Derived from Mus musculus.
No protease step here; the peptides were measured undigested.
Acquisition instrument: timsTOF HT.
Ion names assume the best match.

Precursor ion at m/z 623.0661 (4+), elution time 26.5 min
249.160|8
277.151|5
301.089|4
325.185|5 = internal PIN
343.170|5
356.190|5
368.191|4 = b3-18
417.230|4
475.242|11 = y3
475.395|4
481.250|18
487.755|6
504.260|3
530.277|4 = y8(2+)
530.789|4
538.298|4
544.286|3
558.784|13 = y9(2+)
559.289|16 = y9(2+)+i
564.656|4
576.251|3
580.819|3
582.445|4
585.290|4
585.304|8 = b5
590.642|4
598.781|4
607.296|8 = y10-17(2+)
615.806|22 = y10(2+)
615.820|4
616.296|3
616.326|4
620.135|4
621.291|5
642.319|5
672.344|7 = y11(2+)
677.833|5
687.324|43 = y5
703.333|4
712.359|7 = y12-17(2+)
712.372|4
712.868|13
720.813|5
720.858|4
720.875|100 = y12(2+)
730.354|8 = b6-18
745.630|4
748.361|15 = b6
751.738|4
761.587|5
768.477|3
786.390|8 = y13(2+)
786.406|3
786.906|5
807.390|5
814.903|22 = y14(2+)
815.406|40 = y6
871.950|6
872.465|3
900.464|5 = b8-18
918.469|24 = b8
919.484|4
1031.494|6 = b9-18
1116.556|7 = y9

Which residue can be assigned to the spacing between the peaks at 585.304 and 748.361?
They sit 163.057 apart, and that matches tyrosine (Y) (residue mass 163.063).

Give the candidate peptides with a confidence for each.
EKQAQYLGMPINGPFKPDHYR, near certain, 99%

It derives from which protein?
Adenosylhomocysteinase (Ahcy, P50247), residues 411 to 431 (not unique: other genes encoding it, 2).

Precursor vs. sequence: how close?
Computed m/z 623.0653, giving +1.3 ppm error.

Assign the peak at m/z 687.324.
The ion observed at m/z 687.324 is y5. It represents the last 5 residues (PDHYR), charge 1+.